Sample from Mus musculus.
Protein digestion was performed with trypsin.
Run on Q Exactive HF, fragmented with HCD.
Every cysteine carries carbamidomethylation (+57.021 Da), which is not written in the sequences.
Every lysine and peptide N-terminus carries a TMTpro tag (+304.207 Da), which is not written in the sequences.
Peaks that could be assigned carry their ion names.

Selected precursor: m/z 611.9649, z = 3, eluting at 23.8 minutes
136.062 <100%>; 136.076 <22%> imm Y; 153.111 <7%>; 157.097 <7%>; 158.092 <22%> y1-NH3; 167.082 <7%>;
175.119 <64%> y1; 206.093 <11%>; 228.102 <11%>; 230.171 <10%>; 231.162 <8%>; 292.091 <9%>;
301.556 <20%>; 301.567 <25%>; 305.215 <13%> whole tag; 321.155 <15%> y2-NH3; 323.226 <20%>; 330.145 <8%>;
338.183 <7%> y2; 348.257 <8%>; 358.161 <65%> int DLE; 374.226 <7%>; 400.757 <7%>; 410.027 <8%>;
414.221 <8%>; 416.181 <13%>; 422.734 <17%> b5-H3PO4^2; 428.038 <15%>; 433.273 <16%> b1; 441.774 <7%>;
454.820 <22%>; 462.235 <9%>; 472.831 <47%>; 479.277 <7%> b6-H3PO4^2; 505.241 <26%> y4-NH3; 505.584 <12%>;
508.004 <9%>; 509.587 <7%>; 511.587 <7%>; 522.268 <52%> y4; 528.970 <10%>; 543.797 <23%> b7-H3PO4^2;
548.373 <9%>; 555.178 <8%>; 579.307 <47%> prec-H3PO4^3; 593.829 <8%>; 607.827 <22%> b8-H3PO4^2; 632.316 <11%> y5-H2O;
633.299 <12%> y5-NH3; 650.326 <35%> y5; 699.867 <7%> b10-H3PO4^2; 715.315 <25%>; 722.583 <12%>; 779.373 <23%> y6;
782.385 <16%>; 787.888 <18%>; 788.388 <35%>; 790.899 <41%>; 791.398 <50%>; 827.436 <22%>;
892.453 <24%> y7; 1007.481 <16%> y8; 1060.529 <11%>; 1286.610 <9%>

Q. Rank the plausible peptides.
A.
- QAS(ph)RDLEQPSYR: 99%

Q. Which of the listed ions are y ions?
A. y1, y2, y4, y5, y6, y7 and y8.

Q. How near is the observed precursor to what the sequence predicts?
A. The calculated m/z comes out at 611.9654, for an error of -0.8 ppm.

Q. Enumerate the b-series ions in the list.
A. b1.